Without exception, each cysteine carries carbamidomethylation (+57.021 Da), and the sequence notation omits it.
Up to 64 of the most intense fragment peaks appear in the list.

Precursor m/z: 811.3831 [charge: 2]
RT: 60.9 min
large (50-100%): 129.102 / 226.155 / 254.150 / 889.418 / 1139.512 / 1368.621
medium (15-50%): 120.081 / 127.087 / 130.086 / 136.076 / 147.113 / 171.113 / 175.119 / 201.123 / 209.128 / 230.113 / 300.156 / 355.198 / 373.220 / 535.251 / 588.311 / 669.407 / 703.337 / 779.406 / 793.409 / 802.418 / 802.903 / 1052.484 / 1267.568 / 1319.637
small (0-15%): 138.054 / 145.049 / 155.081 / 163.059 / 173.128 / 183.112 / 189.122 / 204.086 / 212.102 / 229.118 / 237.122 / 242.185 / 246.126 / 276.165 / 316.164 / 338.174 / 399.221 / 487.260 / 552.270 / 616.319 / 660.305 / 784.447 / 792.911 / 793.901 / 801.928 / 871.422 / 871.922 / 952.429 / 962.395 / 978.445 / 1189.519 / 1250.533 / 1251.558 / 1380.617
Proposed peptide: (+26)-QVTQSYWDTNPTR (prob. 0.80)
Fragment annotation: 127.087 is a1, 136.076 is Y immonium, 155.081 is b1, 173.128 is int. VT-CO, 175.119 is y1, 183.112 is int. VT-H2O, 201.123 is int. VT, 212.102 is int. NP, 226.155 is a2, 230.113 is int. TQ, 237.122 is b2-NH3, 254.150 is b2, 276.165 is y2, 338.174 is b3-NH3, 355.198 is b3, 373.220 is y3, 487.260 is y4, 588.311 is y5, 703.337 is y6, 889.418 is y7, 1052.484 is y8, 1139.512 is y9, 1250.533 is y10-NH3, 1267.568 is y10, 1368.621 is y11

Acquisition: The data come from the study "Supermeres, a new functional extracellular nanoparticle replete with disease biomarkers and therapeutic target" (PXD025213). The sample material stems from Homo sapiens. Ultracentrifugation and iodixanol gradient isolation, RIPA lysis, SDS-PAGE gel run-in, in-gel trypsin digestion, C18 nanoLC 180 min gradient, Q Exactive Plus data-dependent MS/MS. Protease for the digest: trypsin. Fragmentation by HCD; spectra measured on Q Exactive Plus.